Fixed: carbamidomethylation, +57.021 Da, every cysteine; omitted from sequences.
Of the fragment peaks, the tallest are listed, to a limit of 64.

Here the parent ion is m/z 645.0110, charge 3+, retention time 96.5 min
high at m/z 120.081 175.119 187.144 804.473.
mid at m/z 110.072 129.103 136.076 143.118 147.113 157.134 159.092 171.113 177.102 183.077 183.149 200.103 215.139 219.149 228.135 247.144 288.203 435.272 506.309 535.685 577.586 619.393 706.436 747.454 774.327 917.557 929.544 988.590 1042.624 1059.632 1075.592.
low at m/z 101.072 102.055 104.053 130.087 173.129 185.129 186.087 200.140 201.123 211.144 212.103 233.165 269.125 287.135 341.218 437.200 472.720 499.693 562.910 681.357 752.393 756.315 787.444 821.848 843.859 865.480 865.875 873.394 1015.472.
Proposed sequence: AQSVGDSEVAAIGQLAFLR isolated at M+1
Confidence: probable
Formula: C84H138N24O28; Calculated mass: 1931.0112 Da; Backbone bonds with an ion: 13 of 18; Measured neutral mass: 1932.011 Da (M+1 peak)
Peak assignments: Q immonium at 101.072, E immonium at 102.055, F immonium at 120.081, int VA-CO at 143.118, int AI-CO at 157.134, int VA at 171.113, y1 at 175.119, b2-NH3 at 183.077, int AI at 185.129, int GQ at 186.087, b2 at 200.103, b3-H2O at 269.125, b3 at 287.135, y2 at 288.203, y3 at 435.272, y4 at 506.309, y5 at 619.393, y6 at 747.454, b8-H2O at 756.315, b8 at 774.327, y7-NH3 at 787.444, y7 at 804.473, b9 at 873.394, y8 at 917.557, y9 at 988.590, b11 at 1015.472, y10 at 1059.632

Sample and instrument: The origin of the sample is Homo sapiens. The sample: material: bladder tissue; method: LC-MS/MS, Q Exactive HF. enzyme=trypsin. Precursor fragmentation: HCD.